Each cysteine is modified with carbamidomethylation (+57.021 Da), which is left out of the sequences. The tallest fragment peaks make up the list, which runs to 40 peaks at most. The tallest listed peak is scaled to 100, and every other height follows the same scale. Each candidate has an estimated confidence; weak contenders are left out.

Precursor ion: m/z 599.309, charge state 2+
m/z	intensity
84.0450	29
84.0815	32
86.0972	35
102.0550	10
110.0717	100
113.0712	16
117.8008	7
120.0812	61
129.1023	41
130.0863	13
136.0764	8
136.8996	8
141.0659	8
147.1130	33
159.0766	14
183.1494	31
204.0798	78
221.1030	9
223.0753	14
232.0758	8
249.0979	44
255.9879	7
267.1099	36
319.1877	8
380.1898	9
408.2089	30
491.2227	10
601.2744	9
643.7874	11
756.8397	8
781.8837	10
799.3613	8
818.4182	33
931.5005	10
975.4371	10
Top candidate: EHIESLNLDK (0.90)
Modifications: none
Calculated monoisotopic mass: 1196.6037 Da
What each peak is:
147.1130 → y1
818.4182 → y7
931.5005 → y8
267.1099 → b2
380.1898 → b3
129.1023 → y1-H2O
130.0863 → y1-NH3
249.0979 → b2-H2O
491.2227 → b4-H2O
102.0550 → a1
84.0450 → immonium E-H2O
84.0815 → immonium K-NH3
86.0972 → immonium L/I
110.0717 → immonium H

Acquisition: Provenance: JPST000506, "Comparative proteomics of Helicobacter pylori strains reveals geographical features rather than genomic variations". Sample conditions: organism: Helicobacter pylori. Proteolytic enzyme: trypsin.